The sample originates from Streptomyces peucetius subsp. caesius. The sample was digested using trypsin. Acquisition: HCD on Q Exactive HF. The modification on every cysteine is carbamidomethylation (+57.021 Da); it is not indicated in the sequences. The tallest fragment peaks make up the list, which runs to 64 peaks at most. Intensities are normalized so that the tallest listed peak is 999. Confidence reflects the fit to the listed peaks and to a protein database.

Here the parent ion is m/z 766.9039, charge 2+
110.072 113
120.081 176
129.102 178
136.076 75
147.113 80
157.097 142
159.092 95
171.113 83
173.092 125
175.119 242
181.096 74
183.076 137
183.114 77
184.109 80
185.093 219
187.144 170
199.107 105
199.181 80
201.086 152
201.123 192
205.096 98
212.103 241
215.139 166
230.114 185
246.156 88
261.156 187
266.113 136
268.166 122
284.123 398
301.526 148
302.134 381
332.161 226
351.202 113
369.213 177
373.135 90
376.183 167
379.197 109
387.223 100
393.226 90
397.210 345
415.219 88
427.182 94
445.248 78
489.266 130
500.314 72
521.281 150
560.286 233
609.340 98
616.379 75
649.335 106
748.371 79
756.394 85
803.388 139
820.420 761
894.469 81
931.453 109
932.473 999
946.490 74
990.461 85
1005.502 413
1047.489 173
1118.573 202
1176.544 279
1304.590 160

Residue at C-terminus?
It is lysine (K).

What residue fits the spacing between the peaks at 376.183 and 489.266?
For a gap of 113.083, the match is leucine or isoleucine (L/I), with residue mass 113.084.

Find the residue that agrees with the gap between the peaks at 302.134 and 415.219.
Peak-to-peak difference 113.085; matches leucine or isoleucine (L/I), residue mass 113.084.

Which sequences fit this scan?
EATLLGQPYALDNK
Confidence in the match: firm

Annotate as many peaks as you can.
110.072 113 unassigned
120.081 176 unassigned
129.102 178 y1-H2O
136.076 75 imm Y
147.113 80 y1
157.097 142 unassigned
159.092 95 unassigned
171.113 83 unassigned
173.092 125 a2
175.119 242 unassigned
181.096 74 unassigned
183.076 137 b2-H2O
183.114 77 unassigned
184.109 80 unassigned
185.093 219 unassigned
187.144 170 unassigned
199.107 105 unassigned
199.181 80 unassigned
201.086 152 b2
201.123 192 unassigned
205.096 98 unassigned
212.103 241 unassigned
215.139 166 unassigned
230.114 185 unassigned
246.156 88 unassigned
261.156 187 y2
266.113 136 unassigned
268.166 122 unassigned
284.123 398 b3-H2O
301.526 148 unassigned
302.134 381 b3
332.161 226 PYA internal
351.202 113 unassigned
369.213 177 unassigned
373.135 90 unassigned
376.183 167 y3
379.197 109 unassigned
387.223 100 a4
393.226 90 unassigned
397.210 345 b4-H2O
415.219 88 b4
427.182 94 unassigned
445.248 78 PYAL internal
489.266 130 y4
500.314 72 unassigned
521.281 150 unassigned
560.286 233 unassigned
609.340 98 unassigned
616.379 75 unassigned
649.335 106 unassigned
748.371 79 unassigned
756.394 85 unassigned
803.388 139 y7-NH3
820.420 761 y7
894.469 81 unassigned
931.453 109 y8-NH3
932.473 999 unassigned
946.490 74 unassigned
990.461 85 unassigned
1005.502 413 y9
1047.489 173 unassigned
1118.573 202 y10
1176.544 279 unassigned
1304.590 160 unassigned

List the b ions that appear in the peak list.
b2, b3 and b4.

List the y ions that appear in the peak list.
y1, y2, y3, y4, y7, y9 and y10.

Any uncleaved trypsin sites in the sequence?
No.

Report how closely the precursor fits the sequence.
The expected m/z is 766.9014, making the error +3.3 ppm.